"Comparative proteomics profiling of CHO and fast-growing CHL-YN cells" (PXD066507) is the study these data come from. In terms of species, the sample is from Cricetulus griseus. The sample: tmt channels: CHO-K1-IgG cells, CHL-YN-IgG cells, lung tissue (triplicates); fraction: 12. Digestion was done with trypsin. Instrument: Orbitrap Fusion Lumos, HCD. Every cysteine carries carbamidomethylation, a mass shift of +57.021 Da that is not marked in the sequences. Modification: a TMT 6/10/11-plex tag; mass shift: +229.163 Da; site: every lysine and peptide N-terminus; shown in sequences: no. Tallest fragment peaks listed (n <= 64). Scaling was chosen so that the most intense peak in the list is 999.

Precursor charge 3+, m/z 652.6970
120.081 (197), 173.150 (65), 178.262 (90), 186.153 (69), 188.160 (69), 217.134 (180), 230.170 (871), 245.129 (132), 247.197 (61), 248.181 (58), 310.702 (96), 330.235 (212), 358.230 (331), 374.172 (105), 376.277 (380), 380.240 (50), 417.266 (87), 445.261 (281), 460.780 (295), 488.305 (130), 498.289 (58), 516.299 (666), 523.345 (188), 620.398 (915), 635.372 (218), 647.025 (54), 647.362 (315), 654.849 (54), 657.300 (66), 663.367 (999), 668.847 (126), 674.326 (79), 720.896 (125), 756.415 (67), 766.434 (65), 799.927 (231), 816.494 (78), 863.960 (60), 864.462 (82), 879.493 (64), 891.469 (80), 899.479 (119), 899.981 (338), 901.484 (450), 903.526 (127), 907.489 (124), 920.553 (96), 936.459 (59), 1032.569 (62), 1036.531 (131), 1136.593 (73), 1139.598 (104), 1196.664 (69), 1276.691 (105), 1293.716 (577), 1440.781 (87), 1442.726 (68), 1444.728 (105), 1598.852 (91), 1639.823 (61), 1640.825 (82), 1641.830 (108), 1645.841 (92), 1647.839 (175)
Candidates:
#1 QSAFPFESGRPFK, 0.99
Precursor mass error: +1.1 ppm; Matched intensity: 77%; Bond coverage: 11 of 12; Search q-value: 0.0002; Observed mass: 1955.069 Da; Stretches of unproven order: G9-R10
Ions assigned: 663.367 b4; 620.398 y3; 230.170 cleaved tag; 516.299 b3; 1293.716 y9; 376.277 y1; 358.230 b1; 647.362 y9++; 460.780 y6++; 445.261 b2; 799.927 y12++; 635.372 a4; 330.235 a1; 120.081 imm. F; 523.345 y2; 217.134 int. FP-CO; 245.129 int. FP; 1036.531 b7; 488.305 a3; 903.526 y6-NH3; 668.847 b10++; 720.896 y10++; 907.489 b6; 374.172 int. PFE; 1276.691 y9-NH3; 920.553 y6; 310.702 y3++; 1598.852 y12; 417.266 y5++; 1440.781 y10; 674.326 int. PFESGR; 816.494 y5-NH3; 1196.664 y8; 756.415 y11++; 879.493 a6; 1032.569 y7-NH3; 498.289 b3-H2O; 647.025 prec-NH3+++; 380.240 y4-NH3++